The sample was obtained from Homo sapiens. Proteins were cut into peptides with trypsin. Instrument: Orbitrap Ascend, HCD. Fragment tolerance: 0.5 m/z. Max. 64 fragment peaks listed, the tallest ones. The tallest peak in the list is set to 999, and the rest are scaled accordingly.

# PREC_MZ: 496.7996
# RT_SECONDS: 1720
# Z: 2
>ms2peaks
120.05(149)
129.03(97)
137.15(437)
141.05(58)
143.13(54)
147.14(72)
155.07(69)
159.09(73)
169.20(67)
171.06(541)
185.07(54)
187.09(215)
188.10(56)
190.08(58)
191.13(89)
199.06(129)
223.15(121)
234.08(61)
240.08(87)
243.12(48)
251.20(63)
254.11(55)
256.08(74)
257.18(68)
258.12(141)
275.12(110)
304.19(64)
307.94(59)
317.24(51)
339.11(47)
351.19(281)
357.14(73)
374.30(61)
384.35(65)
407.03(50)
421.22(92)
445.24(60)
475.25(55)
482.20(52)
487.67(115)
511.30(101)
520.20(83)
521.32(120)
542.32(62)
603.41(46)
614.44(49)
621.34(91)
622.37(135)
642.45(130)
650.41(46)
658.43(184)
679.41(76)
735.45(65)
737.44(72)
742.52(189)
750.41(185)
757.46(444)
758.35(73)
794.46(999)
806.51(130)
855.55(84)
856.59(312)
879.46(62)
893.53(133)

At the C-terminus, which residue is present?
K, lysine.

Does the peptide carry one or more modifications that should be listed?
Yes; a heavy SILAC label on K1, carbamidomethylation on C5 and a heavy SILAC label on K8.

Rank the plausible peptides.
K[Label:13C(6)15N(2)]VVFC[Carbamidomethyl]PVK[Label:13C(6)15N(2)] (confident, 99%)

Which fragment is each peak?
[(120.05, "F immonium"), (137.15, "y_1-H2O"), (155.07, "y_1"), (254.11, "y_2"), (317.24, "b_3-H2O"), (351.19, "y_3"), (487.67, "p-H2O²⁺"), (511.30, "y_4"), (614.44, "a_5"), (642.45, "b_5"), (658.43, "y_5"), (757.46, "y_6"), (758.35, "y_6 M+1"), (856.59, "y_7")]

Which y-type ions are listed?
y1, y2, y3, y4, y5, y6 and y7.

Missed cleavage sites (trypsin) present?
No, none.

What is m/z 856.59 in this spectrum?
The ion observed at m/z 856.59 is y_7. It represents the last 7 residues (VVFCPVK), charge 1+.